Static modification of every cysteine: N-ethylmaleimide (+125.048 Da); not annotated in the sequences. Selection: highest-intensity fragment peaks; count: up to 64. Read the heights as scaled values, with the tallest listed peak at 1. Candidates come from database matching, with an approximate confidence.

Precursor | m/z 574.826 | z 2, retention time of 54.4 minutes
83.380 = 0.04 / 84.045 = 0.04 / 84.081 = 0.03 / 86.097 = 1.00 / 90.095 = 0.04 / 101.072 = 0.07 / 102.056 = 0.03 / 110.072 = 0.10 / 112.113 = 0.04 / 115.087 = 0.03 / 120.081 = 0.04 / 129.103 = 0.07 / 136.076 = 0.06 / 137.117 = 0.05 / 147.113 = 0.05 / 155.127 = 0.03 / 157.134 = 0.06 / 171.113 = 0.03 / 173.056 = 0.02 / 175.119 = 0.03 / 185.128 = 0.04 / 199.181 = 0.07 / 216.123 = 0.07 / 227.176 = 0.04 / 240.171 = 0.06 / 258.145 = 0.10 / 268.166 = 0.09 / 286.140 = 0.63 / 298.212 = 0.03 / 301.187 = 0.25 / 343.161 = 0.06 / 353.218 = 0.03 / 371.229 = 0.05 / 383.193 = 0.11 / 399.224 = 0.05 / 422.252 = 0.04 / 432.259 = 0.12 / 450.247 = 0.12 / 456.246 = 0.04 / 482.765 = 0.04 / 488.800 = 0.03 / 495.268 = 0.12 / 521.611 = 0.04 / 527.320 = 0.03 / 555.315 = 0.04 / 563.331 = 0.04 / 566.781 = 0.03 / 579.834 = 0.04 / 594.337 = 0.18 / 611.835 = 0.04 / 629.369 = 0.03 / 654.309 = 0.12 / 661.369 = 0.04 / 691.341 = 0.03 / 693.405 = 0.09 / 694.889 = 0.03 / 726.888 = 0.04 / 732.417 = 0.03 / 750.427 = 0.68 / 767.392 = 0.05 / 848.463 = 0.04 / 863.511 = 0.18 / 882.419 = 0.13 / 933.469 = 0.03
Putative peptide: GDIIGVVGHPGK
Match confidence: very high, 99%
Elemental formula: C51H85N15O15
Share of listed intensity explained: 67%
Bonds covered: 8 of 11
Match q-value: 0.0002
Assignments:
84.081 → imm K-NH3
86.097 → imm L/I
110.072 → imm H
129.103 → y1-H2O
147.113 → y1
171.113 → int. IG
173.056 → b2
199.181 → int. II-CO
227.176 → int. II
258.145 → a3
286.140 → b3
301.187 → y3
371.229 → a4
399.224 → b4
432.259 → y9^2
456.246 → b5
488.800 → y10^2
495.268 → y5
527.320 → a6
555.315 → b6
594.337 → y6
693.405 → y7
750.427 → y8
848.463 → b9
863.511 → y9

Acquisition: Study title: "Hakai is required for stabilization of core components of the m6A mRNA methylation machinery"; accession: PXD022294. The sample was prepared from Drosophila melanogaster. Conditions of this sample: strain: S2R+; material: cells; silac mix: Hakai knockdown (heavy) vs lacZ control knockdown (light), forward. Digestion enzyme: trypsin. The peptide ions were fragmented by HCD; the mass spectrometer was Q Exactive Plus.